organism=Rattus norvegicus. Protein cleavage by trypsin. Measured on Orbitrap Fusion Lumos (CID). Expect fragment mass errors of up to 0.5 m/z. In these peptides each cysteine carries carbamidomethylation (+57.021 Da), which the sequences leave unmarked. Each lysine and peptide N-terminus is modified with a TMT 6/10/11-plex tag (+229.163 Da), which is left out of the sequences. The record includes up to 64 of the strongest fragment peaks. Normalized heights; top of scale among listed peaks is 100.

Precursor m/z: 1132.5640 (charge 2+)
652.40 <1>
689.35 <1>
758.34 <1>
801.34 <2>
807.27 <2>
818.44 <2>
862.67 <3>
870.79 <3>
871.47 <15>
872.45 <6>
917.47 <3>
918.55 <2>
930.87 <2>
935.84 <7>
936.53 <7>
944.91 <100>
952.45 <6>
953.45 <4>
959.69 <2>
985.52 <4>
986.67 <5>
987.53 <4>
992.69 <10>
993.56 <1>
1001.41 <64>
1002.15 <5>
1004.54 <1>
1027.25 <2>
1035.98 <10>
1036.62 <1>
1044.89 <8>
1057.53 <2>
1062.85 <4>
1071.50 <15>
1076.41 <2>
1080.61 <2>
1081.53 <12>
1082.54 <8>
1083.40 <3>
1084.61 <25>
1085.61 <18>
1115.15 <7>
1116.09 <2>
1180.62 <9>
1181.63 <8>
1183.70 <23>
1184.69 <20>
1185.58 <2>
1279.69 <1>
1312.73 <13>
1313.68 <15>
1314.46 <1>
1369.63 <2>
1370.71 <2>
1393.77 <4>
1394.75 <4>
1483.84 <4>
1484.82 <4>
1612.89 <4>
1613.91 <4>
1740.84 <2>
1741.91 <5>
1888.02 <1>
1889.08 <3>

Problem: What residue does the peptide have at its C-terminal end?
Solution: Serine (S)

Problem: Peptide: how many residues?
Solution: 19 residues in total.

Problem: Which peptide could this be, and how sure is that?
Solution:
* LGEDNINVVEGNEQFISAS - secure

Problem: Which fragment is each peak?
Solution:
1084.61 → b8
1183.70 → b9
1184.69 → b9 13C
1085.61 → b8 13C
871.47 → b6
1312.73 → b10
1081.53 → y10
1180.62 → y11
1082.54 → y10 13C
1181.63 → y11 13C
872.45 → b6 13C
952.45 → y9
1613.91 → b13 13C
985.52 → b7
1612.89 → b13
1483.84 → b12
953.45 → y9 13C
1393.77 → y13
1740.84 → b14
1888.02 → b15
652.40 → y6

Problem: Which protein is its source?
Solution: Serine protease 1 (PRSS1, P00760, Bos taurus), residues 73 to 91.

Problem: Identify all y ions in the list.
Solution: y6, y9, y10, y11 and y13.

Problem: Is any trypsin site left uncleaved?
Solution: None.

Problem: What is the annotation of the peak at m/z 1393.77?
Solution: What appears at m/z 1393.77 is y13, namely the last 13 residues (NVVEGNEQFISAS), charge 1+.